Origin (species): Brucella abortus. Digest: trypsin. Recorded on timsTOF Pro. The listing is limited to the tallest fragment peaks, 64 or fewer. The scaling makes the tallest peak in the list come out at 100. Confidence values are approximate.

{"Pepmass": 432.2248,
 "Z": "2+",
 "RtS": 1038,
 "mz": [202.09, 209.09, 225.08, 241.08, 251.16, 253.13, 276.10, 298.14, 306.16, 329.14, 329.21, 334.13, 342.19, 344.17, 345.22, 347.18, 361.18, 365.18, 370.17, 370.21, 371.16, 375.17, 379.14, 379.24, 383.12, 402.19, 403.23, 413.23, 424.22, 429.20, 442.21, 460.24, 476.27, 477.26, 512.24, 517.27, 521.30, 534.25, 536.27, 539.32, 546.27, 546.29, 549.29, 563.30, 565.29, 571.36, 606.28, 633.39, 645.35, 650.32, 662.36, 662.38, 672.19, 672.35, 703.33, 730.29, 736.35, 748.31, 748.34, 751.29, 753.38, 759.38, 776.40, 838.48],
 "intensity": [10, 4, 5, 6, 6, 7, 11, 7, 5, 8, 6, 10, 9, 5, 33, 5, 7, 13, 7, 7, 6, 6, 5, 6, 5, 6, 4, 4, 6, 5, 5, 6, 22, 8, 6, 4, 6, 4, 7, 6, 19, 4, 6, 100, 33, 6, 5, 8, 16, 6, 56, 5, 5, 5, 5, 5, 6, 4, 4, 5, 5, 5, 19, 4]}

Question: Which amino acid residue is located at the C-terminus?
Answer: It is arginine (R).

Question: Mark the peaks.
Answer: 276.10 SMG internal, 345.22 y3, 370.17 b4-H2O, 371.16 b4-NH3, 375.17 VSMG internal, 476.27 y4, 546.27 y5-NH3, 563.30 y5, 662.36 y6, 759.38 y7-NH3, 776.40 y7

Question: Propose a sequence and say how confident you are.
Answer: SNVSMGIR
How sure: very strong

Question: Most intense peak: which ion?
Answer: m/z 563.30 is identified as y5, representing the last 5 residues (SMGIR), charge 1+.

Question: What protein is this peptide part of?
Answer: HTH-type transcriptional regulator (BruAb2_0715, Q577R3), residues 55 to 62.

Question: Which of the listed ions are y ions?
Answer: y3, y4, y5, y6 and y7.